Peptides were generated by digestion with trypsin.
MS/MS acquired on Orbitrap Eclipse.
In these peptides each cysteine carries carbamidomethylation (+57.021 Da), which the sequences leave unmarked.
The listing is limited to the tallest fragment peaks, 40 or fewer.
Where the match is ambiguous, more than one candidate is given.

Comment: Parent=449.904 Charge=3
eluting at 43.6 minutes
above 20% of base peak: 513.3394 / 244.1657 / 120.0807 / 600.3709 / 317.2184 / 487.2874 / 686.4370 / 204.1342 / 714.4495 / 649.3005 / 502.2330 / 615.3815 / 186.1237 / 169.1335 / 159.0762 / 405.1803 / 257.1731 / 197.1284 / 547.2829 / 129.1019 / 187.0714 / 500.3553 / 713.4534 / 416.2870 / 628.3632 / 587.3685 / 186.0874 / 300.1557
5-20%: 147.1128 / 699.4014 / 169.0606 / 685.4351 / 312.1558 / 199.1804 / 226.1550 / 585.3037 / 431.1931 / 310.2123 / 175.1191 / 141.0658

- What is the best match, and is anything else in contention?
  KM(+15.99)EPFADPVIGK, very strong

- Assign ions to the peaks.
  120.0807,Imm-F
129.1019,y1-18
147.1128,y1
186.1237,y2-18
204.1342,y2
257.1731,y5^2
310.2123,internal-PVI
312.1558,internal-DPV
317.2184,y3
405.1803,b3
416.2870,y4
431.1931,internal-PFAD
502.2330,b4
513.3394,y5
585.3037,b5-64
628.3632,y6
649.3005,b5
699.4014,y7

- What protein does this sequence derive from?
  Beta-carotene isomerase D27-like C-terminal domain-containing protein (KIW84_053164, A0A9D4WPP9, Pisum sativum), residues 63 to 74.

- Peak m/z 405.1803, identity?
  Assignment for m/z 405.1803: b3, i.e. the first 3 residues (KME), charge 1+.

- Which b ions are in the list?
  b3, b4 and b5.

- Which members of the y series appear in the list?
  y1, y2, y3, y4, y5, y6 and y7.